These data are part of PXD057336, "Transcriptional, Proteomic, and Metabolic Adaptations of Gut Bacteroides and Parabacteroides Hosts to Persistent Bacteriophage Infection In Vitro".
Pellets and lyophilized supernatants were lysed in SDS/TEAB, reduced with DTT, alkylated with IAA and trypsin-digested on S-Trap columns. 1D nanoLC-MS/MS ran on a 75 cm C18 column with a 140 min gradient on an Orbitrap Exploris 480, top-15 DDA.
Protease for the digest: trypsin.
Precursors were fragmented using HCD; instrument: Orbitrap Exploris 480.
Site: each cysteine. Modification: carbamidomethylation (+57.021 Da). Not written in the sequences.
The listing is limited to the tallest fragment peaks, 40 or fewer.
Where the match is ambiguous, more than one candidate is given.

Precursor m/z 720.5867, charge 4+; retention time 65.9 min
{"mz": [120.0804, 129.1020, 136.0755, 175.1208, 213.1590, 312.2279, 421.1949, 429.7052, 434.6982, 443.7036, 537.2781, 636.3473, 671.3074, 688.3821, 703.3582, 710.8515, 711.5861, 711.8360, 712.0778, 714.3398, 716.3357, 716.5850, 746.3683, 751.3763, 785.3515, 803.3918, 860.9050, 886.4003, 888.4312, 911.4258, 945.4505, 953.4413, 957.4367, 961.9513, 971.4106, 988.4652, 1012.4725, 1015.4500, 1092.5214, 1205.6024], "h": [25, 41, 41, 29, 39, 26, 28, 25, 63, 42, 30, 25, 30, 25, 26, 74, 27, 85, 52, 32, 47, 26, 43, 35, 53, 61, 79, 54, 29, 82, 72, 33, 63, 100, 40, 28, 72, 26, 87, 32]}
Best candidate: VDNRADNTATTDNASQIFGHDVFTNR - 99%
Modified residues: none; Molecular formula: C119H183N39O45; Mass error: -1.8 ppm; Share of listed intensity explained: 68%; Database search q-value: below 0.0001; Observed mass: 2878.318 Da; Order taken from the database: V1-D6, S15-Q16, F23-N25
Peak identities:
- y1, 175.1208
- y4, 537.2781
- y5, 636.3473
- y6, 751.3763
- y7, 888.4312
- y8, 945.4505
- y9, 1092.5214
- y10, 1205.6024
- y12²⁺, 710.8515
- y13²⁺, 746.3683
- y14²⁺, 803.3918
- y15²⁺, 860.9050
- y16²⁺, 911.4258
- y17²⁺, 961.9513
- b6, 671.3074
- b7, 785.3515
- b8, 886.4003
- b8²⁺, 443.7036
- b9, 957.4367
- y17-NH3²⁺, 953.4413
- y18-H2O²⁺, 988.4652
- b8-H2O²⁺, 434.6982
- p-NH3⁴⁺, 716.3357
- immonium F, 120.0804
- p-NH3⁴⁺ isotope, 716.5850